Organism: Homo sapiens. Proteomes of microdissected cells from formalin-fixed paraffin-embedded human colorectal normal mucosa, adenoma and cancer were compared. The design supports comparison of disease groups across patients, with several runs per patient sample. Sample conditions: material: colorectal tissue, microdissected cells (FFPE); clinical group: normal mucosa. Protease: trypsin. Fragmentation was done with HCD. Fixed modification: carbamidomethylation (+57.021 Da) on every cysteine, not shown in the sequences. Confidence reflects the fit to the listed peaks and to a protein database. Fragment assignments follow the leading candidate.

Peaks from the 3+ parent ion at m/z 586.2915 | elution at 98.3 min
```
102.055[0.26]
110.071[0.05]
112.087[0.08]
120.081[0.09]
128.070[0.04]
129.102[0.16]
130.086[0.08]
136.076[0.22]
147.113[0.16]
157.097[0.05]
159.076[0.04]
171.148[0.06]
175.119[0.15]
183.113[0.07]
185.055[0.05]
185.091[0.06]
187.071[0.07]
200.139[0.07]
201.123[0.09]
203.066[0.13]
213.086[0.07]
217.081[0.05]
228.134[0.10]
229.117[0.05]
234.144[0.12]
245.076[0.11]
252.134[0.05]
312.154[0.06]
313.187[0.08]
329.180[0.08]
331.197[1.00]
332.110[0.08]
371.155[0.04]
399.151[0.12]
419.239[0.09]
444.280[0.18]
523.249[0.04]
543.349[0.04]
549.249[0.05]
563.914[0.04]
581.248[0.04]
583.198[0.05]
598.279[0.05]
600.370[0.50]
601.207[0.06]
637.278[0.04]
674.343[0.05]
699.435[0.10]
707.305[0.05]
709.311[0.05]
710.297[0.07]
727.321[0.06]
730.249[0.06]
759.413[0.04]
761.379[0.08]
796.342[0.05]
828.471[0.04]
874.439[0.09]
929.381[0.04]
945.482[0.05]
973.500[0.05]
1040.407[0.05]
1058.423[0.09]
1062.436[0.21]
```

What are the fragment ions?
{"y1": 147.113, "y2": 234.144, "y3": 331.197, "y4": 444.280, "y5": 543.349, "y6": 600.370, "y7": 699.435, "y8": 828.471, "b2": 228.134, "b3": 329.180, "b6": 598.279, "b7": 727.321, "b9": 929.381, "b10": 1058.423, "y1-H2O": 129.102, "y1-NH3": 130.086, "y3-H2O": 313.187, "y3-H2O^2": 157.097, "b3-NH3": 312.154, "b5-H2O": 523.249, "b6-NH3": 581.248, "b7-H2O": 709.311, "b7-NH3": 710.297, "b8-H2O": 796.342, "b10-H2O": 1040.407, "a2": 200.139, "internal GE-CO": 159.076, "internal VT-H2O": 183.113, "internal SD-H2O": 185.055, "internal PS": 185.091, "internal GE": 187.071, "internal VT": 201.123, "internal SD": 203.066, "internal PD": 213.086, "internal ES": 217.081, "internal EV": 229.117, "internal DE": 245.076, "internal ESD": 332.110, "internal TPDG": 371.155, "internal PDGE": 399.151, "internal PDGESD": 601.207, "imm. E": 102.055}

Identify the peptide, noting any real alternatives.
1) QVTPDGESDEVGVIPSK [very strong]

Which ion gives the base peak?
The peak at m/z 331.197 is the ion y3, which here means the last 3 residues (PSK), charge 1+.

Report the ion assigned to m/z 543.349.
mz=543.349; ion=y5; description=the last 5 residues (VIPSK), charge 1+

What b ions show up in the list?
b2, b3, b6, b7, b9 and b10.

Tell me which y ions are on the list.
y1, y2, y3, y4, y5, y6, y7 and y8.